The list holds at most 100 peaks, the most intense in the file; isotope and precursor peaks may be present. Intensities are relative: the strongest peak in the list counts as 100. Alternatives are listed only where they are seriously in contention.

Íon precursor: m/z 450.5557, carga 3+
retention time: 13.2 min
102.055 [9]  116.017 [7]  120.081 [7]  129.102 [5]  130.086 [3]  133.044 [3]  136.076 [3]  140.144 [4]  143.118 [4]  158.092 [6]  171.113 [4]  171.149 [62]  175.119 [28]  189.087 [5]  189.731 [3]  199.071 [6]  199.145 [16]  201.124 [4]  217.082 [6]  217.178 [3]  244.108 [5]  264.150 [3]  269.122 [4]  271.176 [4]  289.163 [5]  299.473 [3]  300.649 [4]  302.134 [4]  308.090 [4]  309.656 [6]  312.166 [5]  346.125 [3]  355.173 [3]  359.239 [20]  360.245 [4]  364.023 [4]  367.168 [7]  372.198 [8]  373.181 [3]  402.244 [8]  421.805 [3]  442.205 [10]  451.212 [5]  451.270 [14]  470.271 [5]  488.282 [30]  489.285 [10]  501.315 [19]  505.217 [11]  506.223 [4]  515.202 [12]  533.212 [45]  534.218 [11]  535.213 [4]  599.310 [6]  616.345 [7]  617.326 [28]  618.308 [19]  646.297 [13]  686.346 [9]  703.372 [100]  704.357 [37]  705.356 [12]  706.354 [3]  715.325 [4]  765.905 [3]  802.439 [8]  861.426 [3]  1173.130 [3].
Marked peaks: y(1) (175.12); y(3) (359.24); y(4) (488.28); y(5) (617.33); y(6) (704.36); b(3) (373.18); b(4) (533.21); b(5) (646.30); b(6)++ (367.17); y(1)-NH3 (158.09); y(2)-NH3 (271.18); y(4)-H2O (470.27); y(5)-H2O (599.31); y(5)-NH3++ (300.65); y(6)-H2O (686.35); b(2)-NH3 (269.12); b(3)-H2O (355.17); b(4)-H2O (515.20); b(6)-H2O (715.33); a(1) (102.06); a(4) (505.22); int SE-CO (189.09); int SE-H2O (199.07); int IS (201.12); int SE (217.08); int SEE (346.13); C(cam) immonium (133.04); y(3) isotope (360.25); y(4) isotope (489.29); a(4) isotope (506.22); b(4) isotope (534.22); y(6) isotope (705.36); y(6) 2nd isotope (706.35)
Best match: ERSC(+57.02)ISEEALR
Confidence: 0.99
Modifications: carbamidomethylation on C4
Molecular formula: C53H92N18O21S
Calculated mass: 1348.6405 Da
Precursor mass error: +3.5 ppm
Explained intensity: 49%
Cleavages seen: 7 of 10
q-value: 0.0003
Observed mass: 1348.645 Da

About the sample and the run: The study sought Arabidopsis apoplastic proteases that cleave bacterial flagellin at the C-terminus of the flg22 epitope. Proteins secreted into submerged culture medium were separated by native two-dimensional electrophoresis, active gel pieces were found with a fluorescence-quenching substrate and identified by in-gel digestion proteomics. Flagellin digests made with medium from wild-type and subtilase mutant plants were compared, and the leaf apoplast proteome was compared with the submerged culture medium proteome. Experimental condition: organism: Arabidopsis thaliana; strain: Columbia; material: native 2D gel piece of submerged culture medium; genotype: wild type; medium: B5 liquid medium with 1% sucrose; extract: in-gel Lys-C/trypsin digest. Proteolysis was carried out with trypsin. The instrument in this experiment was Q Exactive; ions were fragmented by HCD.